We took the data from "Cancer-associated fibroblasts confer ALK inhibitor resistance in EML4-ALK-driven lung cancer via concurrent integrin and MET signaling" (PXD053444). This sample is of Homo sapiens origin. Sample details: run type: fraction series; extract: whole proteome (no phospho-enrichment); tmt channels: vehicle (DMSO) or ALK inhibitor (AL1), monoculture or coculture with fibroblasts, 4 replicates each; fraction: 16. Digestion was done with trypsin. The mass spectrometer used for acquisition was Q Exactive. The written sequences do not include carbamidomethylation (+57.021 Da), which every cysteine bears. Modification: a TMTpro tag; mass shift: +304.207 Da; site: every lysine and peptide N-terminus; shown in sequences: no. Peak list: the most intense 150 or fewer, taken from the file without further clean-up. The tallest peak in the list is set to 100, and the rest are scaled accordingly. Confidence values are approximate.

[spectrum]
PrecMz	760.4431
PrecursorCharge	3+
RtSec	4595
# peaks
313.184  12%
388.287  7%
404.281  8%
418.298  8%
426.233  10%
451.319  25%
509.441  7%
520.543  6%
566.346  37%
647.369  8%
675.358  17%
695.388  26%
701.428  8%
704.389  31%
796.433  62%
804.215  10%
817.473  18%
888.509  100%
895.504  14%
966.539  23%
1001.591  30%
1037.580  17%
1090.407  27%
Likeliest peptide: VADNLAIQLAAVTEDK (99%)
Error: +2.0 ppm | Explained intensity: 79% | From protein: Interleukin enhancer-binding factor 3 (ILF3, Q12906) | Position in protein: 128-143 | Protein's organism: Homo sapiens | Neutral mass: 2278.307 Da | Order not fixed by the main ion series: A2-N4, Q8-L9
Matched peaks:
313.184	internal-AIQ
404.281	b1
451.319	y1
566.346	y2
695.388	y3
704.389	b4
796.433	y4
817.473	b5
888.509	b6
895.504	y5
966.539	y6
1001.591	b7
1037.580	y7